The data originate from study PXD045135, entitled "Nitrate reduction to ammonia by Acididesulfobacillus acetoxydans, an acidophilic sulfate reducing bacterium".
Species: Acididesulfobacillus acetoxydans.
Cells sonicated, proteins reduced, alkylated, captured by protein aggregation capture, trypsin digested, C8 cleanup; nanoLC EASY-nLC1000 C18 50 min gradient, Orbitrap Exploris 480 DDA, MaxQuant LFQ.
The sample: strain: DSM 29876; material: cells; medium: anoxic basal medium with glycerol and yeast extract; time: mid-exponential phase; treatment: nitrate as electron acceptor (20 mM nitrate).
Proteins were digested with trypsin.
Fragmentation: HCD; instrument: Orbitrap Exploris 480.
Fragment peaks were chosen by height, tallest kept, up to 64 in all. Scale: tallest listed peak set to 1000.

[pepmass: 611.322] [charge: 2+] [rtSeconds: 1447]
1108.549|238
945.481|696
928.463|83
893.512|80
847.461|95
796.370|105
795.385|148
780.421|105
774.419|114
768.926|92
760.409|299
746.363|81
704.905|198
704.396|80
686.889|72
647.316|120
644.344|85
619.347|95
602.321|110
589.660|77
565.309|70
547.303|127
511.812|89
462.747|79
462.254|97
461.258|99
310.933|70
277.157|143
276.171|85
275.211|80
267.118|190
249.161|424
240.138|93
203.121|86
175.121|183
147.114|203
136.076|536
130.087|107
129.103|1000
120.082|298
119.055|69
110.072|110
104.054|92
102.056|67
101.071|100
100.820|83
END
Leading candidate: IYGQLDAWQK (secure, 99%)
Formula: C57H84N14O16 | Monoisotopic mass: 1220.6190 Da | Intensity explained: 55% | Protein: Acetyl-coenzyme A carboxylase carboxyl transferase subunit alpha (accA, A0A8S0W915) | Organism: Acididesulfobacillus acetoxydans | Precursor neutral mass: 1220.629 Da
Peak identities: 147.114 (y1), 461.258 (y3), 647.316 (y5), 760.409 (y6), 945.481 (y8), 1108.549 (y9), 277.157 (b2), 129.103 (y1-H2O), 130.087 (y1-NH3), 928.463 (y8-NH3), 249.161 (a2), 602.321 (precursor-H2O++), 101.071 (imm(Q)), 136.076 (imm(Y))